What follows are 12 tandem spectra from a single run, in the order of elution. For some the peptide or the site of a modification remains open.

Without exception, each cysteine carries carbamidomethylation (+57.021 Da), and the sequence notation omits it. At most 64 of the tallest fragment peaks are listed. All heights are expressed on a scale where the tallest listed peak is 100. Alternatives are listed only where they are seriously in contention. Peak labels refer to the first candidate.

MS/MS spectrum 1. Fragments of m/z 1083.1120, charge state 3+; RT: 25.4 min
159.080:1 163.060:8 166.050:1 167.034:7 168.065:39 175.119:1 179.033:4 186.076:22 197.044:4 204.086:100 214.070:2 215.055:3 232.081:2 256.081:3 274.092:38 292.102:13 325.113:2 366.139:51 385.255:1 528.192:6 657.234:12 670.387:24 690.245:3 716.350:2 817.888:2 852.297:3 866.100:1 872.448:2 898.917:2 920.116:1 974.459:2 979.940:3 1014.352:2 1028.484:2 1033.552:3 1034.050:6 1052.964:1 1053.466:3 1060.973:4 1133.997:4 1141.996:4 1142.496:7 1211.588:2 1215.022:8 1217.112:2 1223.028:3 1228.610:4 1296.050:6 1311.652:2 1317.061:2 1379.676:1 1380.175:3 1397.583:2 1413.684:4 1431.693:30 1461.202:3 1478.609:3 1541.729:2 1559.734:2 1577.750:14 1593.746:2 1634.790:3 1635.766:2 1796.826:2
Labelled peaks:
* 175.119 = y1
* 385.255 = y3
* 670.387 = y6
* 872.448 = y8
* 168.065 = HexNAc-2H2O
* 186.076 = HexNAc-H2O
* 204.086 = HexNAc
* 274.092 = NeuAc-H2O
* 292.102 = NeuAc
* 366.139 = HexHexNAc
* 528.192 = Hex2HexNAc
* 657.234 = HexHexNAcNeuAc
* 716.350 = Y1++
* 817.888 = Y2++
* 898.917 = Y3++
* 979.940 = Y4++
* 1060.973 = Y5++
* 1228.610 = Y0
* 1431.693 = Y1
* 1577.750 = Y1+Fuc
* 1634.790 = Y2
* 1796.826 = Y3
Sequence: EN[+2018.7084]ISDPTSPLR
Match probability: 90%

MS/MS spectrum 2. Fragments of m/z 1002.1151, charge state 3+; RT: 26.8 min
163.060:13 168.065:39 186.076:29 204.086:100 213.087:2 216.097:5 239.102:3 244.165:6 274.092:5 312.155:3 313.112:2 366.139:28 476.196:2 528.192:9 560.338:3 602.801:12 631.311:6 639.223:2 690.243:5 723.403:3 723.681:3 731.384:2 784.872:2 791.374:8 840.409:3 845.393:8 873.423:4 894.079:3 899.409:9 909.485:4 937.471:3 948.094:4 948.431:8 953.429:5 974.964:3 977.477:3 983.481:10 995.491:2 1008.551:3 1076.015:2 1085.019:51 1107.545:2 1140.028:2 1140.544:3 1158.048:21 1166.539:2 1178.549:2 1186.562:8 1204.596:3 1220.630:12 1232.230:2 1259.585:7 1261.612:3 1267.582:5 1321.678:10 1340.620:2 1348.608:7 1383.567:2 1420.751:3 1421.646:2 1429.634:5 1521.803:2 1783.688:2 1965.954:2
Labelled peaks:
* 244.165 = y2
* 560.338 = y5
* 723.403 = y6
* 909.485 = y7
* 1008.551 = y8
* 1220.630 = y10
* 1321.678 = y11
* 1420.751 = y12
* 1521.803 = y13
* 216.097 = b2
* 313.112 = b3-NH3
* 168.065 = HexNAc-2H2O
* 186.076 = HexNAc-H2O
* 204.086 = HexNAc
* 366.139 = HexHexNAc
* 528.192 = Hex2HexNAc
* 723.681 = Y1+++
* 791.374 = Y2+++
* 845.393 = Y3+++
* 899.409 = Y4+++
* 953.429 = Y5+++
* 983.481 = Y0++
* 1085.019 = Y1++
* 1158.048 = Y1+Fuc++
* 1186.562 = Y2++
* 1259.585 = Y2+Fuc++
* 1267.582 = Y3++
* 1348.608 = Y4++
* 1429.634 = Y5++
* 1965.954 = Y0
* 213.087 = int(PD)
* 312.155 = int(PDV)
Sequence: SQNDTVTPDVWYTSKPK carrying about 1038 Da of N-glycan of unsettled composition
Match probability: 90%

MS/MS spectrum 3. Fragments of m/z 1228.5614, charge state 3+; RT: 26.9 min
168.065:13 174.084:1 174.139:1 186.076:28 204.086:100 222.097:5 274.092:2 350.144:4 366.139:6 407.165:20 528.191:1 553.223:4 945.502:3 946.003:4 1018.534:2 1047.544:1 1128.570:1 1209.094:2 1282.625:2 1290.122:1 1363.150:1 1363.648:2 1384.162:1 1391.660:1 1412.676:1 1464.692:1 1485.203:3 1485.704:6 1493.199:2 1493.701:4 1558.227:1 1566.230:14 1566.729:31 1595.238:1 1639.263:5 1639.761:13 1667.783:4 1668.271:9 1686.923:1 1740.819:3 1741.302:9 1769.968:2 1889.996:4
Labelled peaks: none
Sequence: no reliable match

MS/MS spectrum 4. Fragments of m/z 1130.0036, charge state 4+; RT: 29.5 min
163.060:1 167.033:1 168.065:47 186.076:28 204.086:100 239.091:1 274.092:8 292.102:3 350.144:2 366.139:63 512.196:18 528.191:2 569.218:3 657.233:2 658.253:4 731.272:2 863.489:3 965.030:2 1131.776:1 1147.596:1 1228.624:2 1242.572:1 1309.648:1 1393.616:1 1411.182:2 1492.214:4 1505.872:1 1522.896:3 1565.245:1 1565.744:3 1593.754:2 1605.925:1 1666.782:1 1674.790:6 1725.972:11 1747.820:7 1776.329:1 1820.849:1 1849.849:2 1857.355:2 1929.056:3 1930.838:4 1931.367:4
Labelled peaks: none
Sequence: none found

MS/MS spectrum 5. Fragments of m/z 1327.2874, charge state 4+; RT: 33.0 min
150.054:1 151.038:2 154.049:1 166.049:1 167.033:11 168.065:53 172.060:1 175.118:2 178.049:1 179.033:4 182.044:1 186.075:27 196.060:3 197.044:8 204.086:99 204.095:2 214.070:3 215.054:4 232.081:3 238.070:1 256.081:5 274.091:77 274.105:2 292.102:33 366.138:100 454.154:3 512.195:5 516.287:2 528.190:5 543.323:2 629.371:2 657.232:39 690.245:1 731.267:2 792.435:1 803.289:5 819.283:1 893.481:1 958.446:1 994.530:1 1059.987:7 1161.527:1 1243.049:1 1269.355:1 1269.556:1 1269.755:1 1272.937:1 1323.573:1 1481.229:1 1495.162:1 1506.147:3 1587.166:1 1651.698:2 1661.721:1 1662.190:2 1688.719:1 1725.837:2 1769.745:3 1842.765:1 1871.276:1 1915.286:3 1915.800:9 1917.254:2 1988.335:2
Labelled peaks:
* 175.118 = y1
* 516.287 = y4
* 629.371 = y5
* 792.435 = y6
* 893.481 = y7
* 994.530 = y8
* 168.065 = HexNAc-2H2O
* 186.075 = HexNAc-H2O
* 204.086 = HexNAc
* 274.091 = NeuAc-H2O
* 292.102 = NeuAc
* 366.138 = HexHexNAc
* 512.195 = HexHexNAcFuc
* 528.190 = Hex2HexNAc
* 657.232 = HexHexNAcNeuAc
* 958.446 = Y0++
* 1059.987 = Y1++
* 1161.527 = Y2++
* 1323.573 = Y4++
Sequence: QDQCIYNTTYLNVQR, glycosylated (about 3389 Da of glycan, composition uncertain), taking the precursor as the M+1 isotope peak
Match probability: 90%

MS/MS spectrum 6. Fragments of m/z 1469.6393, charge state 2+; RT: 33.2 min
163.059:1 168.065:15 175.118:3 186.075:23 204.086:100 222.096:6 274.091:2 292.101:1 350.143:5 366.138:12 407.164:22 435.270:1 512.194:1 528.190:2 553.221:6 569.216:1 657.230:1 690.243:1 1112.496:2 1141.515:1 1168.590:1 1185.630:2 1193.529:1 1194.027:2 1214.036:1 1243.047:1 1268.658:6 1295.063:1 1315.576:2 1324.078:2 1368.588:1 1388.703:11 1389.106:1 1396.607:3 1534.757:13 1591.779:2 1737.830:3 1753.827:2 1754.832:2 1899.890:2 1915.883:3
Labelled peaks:
* 175.118 = y1
* 435.270 = y3
* 168.065 = HexNAc-2H2O
* 186.075 = HexNAc-H2O
* 204.086 = HexNAc
* 366.138 = HexHexNAc
* 512.194 = HexHexNAcFuc
* 528.190 = Hex2HexNAc
* 1185.630 = Y0
* 1388.703 = Y1
* 1534.757 = Y1+Fuc
* 1591.779 = Y2
* 1737.830 = Y2+Fuc
* 1753.827 = Y3
* 1915.883 = Y4
* 1754.832 = Y3 iso1
Sequence: SYNVTSVLFR, glycosylated (about 1753 Da of glycan, composition uncertain)
Match probability: 90%

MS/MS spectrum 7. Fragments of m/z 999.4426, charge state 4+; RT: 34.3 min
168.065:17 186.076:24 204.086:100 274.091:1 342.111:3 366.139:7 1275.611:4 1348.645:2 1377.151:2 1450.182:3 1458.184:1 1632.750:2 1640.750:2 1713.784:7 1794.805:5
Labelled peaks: none
Sequence: unidentified

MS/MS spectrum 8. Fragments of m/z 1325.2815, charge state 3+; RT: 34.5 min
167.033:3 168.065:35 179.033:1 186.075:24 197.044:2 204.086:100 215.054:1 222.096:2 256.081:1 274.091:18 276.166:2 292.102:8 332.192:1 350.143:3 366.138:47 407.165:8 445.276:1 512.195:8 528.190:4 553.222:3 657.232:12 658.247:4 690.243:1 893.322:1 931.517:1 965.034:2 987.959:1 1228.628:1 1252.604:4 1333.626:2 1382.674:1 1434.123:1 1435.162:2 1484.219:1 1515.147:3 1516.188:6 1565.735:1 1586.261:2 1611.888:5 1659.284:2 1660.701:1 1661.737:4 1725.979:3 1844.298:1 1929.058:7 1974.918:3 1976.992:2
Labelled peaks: none
Sequence: no confident match

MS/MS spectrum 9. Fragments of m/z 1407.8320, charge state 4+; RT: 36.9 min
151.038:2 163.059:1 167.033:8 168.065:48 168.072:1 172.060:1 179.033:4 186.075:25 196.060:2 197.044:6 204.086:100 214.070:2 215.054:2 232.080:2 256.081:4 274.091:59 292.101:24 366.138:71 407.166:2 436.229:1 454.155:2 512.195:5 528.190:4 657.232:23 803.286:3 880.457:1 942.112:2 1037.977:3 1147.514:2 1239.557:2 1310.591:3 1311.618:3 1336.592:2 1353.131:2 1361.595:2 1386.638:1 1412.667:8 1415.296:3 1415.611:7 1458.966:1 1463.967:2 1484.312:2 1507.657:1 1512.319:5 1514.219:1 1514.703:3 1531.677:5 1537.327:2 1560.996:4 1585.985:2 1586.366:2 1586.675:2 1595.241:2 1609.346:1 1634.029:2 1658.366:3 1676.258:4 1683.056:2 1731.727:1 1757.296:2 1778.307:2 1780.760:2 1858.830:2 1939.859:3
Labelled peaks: none
Sequence: no confident match

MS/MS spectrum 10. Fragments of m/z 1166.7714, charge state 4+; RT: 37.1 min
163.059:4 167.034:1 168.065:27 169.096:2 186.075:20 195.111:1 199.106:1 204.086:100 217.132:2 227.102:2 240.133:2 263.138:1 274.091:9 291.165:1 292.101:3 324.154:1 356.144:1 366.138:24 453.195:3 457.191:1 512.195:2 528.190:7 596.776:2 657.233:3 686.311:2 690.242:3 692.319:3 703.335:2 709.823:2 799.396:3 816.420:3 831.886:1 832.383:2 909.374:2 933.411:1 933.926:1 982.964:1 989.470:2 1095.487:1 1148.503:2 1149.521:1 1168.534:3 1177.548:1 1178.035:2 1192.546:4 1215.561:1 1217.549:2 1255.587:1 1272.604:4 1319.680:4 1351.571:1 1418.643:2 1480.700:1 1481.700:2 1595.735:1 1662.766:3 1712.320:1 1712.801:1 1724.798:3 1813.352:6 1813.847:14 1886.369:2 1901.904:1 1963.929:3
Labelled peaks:
* 291.165 = y3
* 989.470 = y10
* 1215.561 = y12
* 1255.587 = y24++
* 703.335 = b7
* 816.420 = b8
* 1272.604 = b12
* 1595.735 = b15
* 1724.798 = b16
* 1963.929 = b19
* 686.311 = b7-NH3
* 799.396 = b8-NH3
* 168.065 = HexNAc-2H2O
* 186.075 = HexNAc-H2O
* 204.086 = HexNAc
* 366.138 = HexHexNAc
* 512.195 = HexHexNAcFuc
* 528.190 = Hex2HexNAc
* 1813.352 = Y1++
* 1886.369 = Y1+Fuc++
* 169.096 = int(PA)
* 195.111 = int(PP)
* 199.106 = int(PT)
* 227.102 = int(EP)
* 240.133 = int(PAA)
* 324.154 = int(EPP)
* 356.144 = int(EEP)
* 453.195 = int(EEPP)
* 457.191 = int(PTEE)
* 1813.847 = Y1++ iso1
Sequence: FLDNGGVLPTEEPPEEPAAPFPEPPANSTMGSK carrying about 1241 Da of N-glycan of unsettled composition
Match probability: 90%

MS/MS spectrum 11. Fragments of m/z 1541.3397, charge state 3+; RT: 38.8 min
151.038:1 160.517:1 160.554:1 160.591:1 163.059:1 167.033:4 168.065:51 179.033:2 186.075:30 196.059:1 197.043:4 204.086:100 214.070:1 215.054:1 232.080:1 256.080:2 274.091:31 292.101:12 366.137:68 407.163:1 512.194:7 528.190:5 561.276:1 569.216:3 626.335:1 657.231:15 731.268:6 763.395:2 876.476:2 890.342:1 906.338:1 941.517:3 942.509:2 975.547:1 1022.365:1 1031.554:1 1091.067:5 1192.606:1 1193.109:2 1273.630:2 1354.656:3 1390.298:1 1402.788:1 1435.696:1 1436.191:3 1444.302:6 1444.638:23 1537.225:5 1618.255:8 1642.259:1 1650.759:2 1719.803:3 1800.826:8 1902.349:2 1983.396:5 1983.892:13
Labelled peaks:
* 626.335 = y5
* 763.395 = y6
* 876.476 = y7
* 975.547 = y8
* 1402.788 = y12
* 168.065 = HexNAc-2H2O
* 186.075 = HexNAc-H2O
* 204.086 = HexNAc
* 274.091 = NeuAc-H2O
* 292.101 = NeuAc
* 366.137 = HexHexNAc
* 512.194 = HexHexNAcFuc
* 528.190 = Hex2HexNAc
* 657.231 = HexHexNAcNeuAc
* 1091.067 = Y1++
* 1192.606 = Y2++
* 1273.630 = Y3++
* 1354.656 = Y4++
* 1435.696 = Y5++
* 1193.109 = Y2++ iso1
* 1436.191 = Y5++ iso1
Sequence: NSFN[+2641.9258]ISNLLVLHLSHNR via the M+2 peak
Match probability: 90%

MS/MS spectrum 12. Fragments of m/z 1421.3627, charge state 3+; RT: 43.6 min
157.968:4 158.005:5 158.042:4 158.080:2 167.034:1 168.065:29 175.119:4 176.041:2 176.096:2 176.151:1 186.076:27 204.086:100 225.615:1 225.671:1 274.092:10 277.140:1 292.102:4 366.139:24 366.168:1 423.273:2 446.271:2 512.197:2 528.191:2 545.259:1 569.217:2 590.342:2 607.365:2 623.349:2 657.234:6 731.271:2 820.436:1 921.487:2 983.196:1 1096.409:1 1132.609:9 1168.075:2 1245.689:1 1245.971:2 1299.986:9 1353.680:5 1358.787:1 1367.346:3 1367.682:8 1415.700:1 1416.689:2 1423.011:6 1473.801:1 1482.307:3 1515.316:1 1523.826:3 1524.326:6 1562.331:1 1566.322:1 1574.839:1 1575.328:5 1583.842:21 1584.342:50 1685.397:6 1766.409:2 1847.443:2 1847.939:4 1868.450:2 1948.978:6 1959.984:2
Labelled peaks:
* 175.119 = y1
* 446.271 = y4
* 820.436 = y7
* 921.487 = y8
* 607.365 = b5
* 1132.609 = b10
* 1245.689 = b11
* 623.349 = b11++
* 1358.787 = b12
* 590.342 = b5-NH3
* 168.065 = HexNAc-2H2O
* 186.076 = HexNAc-H2O
* 204.086 = HexNAc
* 366.139 = HexHexNAc
* 528.191 = Hex2HexNAc
* 1482.307 = Y0++
* 1583.842 = Y1++
* 1766.409 = Y3++
* 1847.443 = Y4++
* 1584.342 = Y1++ iso1
* 1847.939 = Y4++ iso1
Sequence: LSLHRPALEDLLLGSEANLTCTLTGLR carrying about 1298 Da of N-glycan of unsettled composition
Match probability: 90%

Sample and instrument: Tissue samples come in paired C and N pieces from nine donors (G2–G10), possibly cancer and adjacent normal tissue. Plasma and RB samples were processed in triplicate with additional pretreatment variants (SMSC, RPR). The peptides come from proteins digested with trypsin. Fragmentation technique: HCD.